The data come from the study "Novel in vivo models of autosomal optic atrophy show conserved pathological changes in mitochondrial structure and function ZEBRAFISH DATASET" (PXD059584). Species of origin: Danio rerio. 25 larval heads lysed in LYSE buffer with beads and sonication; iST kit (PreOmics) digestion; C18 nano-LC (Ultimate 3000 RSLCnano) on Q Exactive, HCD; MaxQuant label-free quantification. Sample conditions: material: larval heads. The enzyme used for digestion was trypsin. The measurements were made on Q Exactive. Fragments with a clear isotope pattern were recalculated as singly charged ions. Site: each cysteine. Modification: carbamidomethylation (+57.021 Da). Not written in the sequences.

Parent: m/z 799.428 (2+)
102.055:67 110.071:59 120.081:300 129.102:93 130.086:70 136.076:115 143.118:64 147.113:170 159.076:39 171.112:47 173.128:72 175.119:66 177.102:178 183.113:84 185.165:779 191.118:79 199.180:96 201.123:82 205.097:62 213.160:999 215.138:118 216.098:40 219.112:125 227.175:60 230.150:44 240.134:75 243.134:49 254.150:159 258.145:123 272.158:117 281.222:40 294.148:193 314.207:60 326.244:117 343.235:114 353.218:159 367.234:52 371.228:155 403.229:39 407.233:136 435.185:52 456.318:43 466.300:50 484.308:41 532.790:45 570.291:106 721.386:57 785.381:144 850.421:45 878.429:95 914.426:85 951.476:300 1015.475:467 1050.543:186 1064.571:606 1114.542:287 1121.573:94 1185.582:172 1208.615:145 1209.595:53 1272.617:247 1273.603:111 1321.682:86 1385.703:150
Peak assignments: 102.055: Imm-E, 129.102: y1-H2O, 130.086: y1-NH3, 136.076: Imm-Y, 143.118: internal AV-CO, 147.113: y1, 159.076: internal SA, 171.112: internal AV, 173.128: internal LS-CO, 183.113: internal LS-H2O, 185.165: a2, 199.180: internal LL-CO, 201.123: internal LS, 213.160: b2, 216.098: internal NT, 227.175: internal LL, 230.150: y2-CH4SO, 240.134: internal SAV-H2O, 254.150: internal LSA-H2O, 258.145: internal SAV, 272.158: internal LSA, 294.148: y2, 314.207: internal LLS, 326.244: b3, 343.235: y3-CH4SO, 371.228: internal LSAV, 407.233: y3, 456.318: a5, 466.300: b5-H2O, 484.308: b5, 570.291: y4, 721.386: y6-CH4SO, 785.381: y6, 914.426: y7, 951.476: y8-CH4SO, 1015.475: y8, 1050.543: y9-CH4SO, 1114.542: y9, 1185.582: y10, 1208.615: y11-CH4SO, 1272.617: y11, 1385.703: y12
Best hit: VLLSAVTENTYLM[Oxidation]K
ID confidence: 0.99
Elemental formula: C71H120N16O23S
Monoisotopic mass: 1596.8433 Da
Explained intensity: 73%
Bond coverage: 11 of 13
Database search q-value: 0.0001
Order taken from the database: V1-L2, N9-T10